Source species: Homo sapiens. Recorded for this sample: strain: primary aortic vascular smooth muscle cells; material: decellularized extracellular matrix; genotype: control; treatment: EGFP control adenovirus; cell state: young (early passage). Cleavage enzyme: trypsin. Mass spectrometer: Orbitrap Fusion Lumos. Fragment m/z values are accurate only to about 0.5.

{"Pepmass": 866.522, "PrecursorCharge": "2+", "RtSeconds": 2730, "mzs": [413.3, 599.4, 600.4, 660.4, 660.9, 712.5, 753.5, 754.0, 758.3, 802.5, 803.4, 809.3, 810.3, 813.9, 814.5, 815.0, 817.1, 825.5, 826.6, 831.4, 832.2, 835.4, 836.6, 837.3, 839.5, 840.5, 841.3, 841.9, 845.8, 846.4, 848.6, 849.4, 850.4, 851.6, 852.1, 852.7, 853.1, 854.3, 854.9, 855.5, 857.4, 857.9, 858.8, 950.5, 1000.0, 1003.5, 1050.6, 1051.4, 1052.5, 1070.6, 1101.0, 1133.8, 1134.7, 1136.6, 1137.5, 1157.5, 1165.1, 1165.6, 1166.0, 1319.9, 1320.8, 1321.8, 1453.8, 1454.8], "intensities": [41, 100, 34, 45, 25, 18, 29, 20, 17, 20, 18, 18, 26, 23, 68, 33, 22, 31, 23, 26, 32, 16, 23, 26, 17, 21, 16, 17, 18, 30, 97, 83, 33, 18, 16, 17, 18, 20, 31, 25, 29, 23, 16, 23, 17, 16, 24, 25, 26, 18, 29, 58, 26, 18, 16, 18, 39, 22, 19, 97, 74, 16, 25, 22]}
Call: (+57.02)-ILEPGLNILIPVLDR
Confidence: 50%
Could also be: ILE(+57.02)PGLNILIPVLDR (35%)
Assignments, taking the likeliest candidate: b3 at 413.3, y5 at 599.4, y5 M+1 at 600.4, y12²⁺ at 660.4, y6 at 712.5, y7 at 825.5, p-H2O²⁺ at 857.9, b10 at 1133.8, b10 M+1 at 1134.7, y12 at 1319.9, y12 M+1 at 1320.8